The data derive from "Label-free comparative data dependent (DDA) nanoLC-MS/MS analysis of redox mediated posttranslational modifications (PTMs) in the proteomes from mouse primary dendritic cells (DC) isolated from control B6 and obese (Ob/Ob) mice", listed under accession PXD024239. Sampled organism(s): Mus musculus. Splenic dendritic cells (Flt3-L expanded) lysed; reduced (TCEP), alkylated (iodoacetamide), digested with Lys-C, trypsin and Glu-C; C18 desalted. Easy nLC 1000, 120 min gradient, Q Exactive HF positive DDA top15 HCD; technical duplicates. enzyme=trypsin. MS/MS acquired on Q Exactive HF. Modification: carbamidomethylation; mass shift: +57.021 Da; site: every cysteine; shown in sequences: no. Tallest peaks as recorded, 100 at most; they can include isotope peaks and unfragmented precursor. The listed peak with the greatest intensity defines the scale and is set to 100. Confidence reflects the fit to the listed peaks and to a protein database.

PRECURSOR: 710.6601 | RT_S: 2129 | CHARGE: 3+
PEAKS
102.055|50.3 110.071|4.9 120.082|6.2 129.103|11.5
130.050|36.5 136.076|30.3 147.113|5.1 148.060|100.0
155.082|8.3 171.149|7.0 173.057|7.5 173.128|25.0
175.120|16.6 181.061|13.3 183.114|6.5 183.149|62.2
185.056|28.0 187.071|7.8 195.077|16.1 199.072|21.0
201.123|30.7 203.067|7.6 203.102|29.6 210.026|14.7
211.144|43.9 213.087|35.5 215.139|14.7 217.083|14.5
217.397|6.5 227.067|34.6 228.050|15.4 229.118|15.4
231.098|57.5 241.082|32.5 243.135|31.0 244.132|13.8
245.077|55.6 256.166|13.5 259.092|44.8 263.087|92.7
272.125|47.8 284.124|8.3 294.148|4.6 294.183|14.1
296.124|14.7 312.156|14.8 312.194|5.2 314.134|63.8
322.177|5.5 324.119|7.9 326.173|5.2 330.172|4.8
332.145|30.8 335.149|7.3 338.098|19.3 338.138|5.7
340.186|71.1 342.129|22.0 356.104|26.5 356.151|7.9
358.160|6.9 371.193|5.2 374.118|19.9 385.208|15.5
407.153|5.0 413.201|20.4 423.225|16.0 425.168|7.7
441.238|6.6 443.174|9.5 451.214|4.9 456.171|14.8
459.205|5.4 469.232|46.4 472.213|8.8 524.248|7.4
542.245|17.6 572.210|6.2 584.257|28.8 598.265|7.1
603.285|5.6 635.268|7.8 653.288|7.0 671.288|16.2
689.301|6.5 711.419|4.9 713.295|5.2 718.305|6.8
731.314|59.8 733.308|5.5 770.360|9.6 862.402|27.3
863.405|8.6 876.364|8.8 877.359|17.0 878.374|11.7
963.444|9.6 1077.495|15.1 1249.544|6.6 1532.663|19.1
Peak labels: [(175.120, "y1"), (335.149, "y2"), (472.213, "y3"), (635.268, "y4"), (862.402, "y7"), (963.444, "y8"), (1077.495, "y9"), (1249.544, "y11"), (718.305, "y13^2+"), (1532.663, "y14"), (173.057, "b2"), (272.125, "b3"), (371.193, "b4"), (244.132, "a3"), (102.055, "E immonium"), (110.071, "H immonium"), (136.076, "Y immonium"), (863.405, "y7 M+1")]
Candidates: {"DGVVVGAPGEGDNTGGLYHCR": "90%"}
PTMs: only the fixed ones
Formula: C88H136N28O32S
Calculated monoisotopic mass: 2128.9596 Da
Share of listed intensity explained: 15%
Backbone bonds with an ion: 13 of 20
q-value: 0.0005
Protein match: Integrin alpha-L (Itgal, P24063)
Cleavage: one end was not made by the enzyme
Residues whose order the peaks leave open: D1-G2, V5-A7, G9-E10, G11-D12, G15-L17